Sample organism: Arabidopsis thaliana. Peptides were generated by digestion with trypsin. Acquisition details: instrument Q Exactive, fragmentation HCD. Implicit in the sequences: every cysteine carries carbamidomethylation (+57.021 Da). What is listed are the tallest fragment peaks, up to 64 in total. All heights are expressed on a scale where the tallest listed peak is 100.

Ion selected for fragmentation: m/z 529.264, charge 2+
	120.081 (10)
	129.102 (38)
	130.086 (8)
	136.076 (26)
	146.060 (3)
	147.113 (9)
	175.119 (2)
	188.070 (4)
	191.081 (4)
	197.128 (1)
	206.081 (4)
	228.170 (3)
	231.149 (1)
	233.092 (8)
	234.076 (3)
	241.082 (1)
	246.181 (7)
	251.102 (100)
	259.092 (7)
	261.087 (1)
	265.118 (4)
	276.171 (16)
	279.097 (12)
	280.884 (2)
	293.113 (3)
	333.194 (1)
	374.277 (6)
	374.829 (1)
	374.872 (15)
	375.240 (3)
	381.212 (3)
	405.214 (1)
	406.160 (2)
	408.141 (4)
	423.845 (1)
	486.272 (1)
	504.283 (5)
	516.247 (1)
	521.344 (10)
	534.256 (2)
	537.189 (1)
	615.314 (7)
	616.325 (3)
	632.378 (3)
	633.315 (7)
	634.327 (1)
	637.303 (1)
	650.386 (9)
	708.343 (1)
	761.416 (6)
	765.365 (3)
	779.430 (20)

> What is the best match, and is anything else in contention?
DYEEFKVK
Reliability: 99%
Alternative assignments: none in contention

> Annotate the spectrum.
251.102 [a2]; 129.102 [y1-18]; 136.076 [immonium Y]; 779.430 [y6]; 276.171 [internal FK]; 279.097 [b2]; 120.081 [immonium F]; 521.344 [y4]; 147.113 [y1]; 650.386 [y5]; 130.086 [y1-17]; 259.092 [internal EE]; 246.181 [y2]; 761.416 [y6-18]; 374.277 [y3]; 504.283 [internal EFKV]; 265.118 [internal YE-28]; 408.141 [b3]; 381.212 [y6-18^2]; 632.378 [y5-18]; 228.170 [y2-18]; 293.113 [internal YE]; 375.240 [internal FKV]; 534.256 [internal EEFK]; 406.160 [internal EEF]; 241.082 [internal EE-18]; 405.214 [internal EFK]; 261.087 [b2-18]; 537.189 [b4]

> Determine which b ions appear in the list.
b2, b3 and b4.

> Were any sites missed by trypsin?
The sequence shows 1: after K6.

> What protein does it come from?
Cellulose synthase A catalytic subunit 5 [UDP-forming] (CESA5, Q8L778), residues 447 to 454; it is shared, with other genes numbering 12.

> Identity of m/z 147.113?
The peak at m/z 147.113 is assigned to y1, which represents the last residue (K), charge 1+.